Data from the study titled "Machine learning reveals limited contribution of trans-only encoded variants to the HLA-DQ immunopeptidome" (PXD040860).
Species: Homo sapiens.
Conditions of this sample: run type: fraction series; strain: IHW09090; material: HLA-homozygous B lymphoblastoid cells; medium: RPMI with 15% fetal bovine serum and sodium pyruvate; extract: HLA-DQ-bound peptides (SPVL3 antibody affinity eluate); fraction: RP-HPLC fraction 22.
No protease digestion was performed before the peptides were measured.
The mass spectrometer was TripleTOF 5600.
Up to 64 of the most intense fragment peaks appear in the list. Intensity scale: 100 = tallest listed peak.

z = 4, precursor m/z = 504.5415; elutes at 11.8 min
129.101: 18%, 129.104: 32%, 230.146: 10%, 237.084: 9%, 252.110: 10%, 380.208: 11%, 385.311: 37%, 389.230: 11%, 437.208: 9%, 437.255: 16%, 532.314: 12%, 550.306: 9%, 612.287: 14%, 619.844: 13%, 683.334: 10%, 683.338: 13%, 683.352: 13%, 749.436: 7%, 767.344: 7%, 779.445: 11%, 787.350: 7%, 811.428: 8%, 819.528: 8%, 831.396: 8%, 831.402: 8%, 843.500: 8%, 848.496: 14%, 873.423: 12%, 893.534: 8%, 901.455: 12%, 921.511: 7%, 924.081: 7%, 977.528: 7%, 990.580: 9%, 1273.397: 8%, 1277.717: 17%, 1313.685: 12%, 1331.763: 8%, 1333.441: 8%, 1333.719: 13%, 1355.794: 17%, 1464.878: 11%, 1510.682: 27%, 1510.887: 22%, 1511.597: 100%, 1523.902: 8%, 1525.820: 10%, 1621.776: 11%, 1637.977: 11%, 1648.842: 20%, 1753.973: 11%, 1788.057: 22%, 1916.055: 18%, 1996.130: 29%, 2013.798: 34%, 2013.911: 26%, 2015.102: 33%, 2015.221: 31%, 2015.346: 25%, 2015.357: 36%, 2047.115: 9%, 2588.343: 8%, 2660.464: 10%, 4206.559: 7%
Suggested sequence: VKGHGAKVAAALTKAVEHLD
Match confidence: strong, 90%
Calculated monoisotopic mass: 2014.1324 Da; Bonds covered: 8 of 19; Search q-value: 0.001; Protein: Hemoglobin subunit alpha (HBA, P01966); Organism: Bos taurus; Precursor neutral mass: 2014.137 Da
Ions assigned:
- 612.287: y5+
- 683.334: y6+
- 811.428: y7+
- 619.844: y12++
- 1916.055: y19+
- 550.306: b6+
- 848.496: b9+
- 990.580: b11+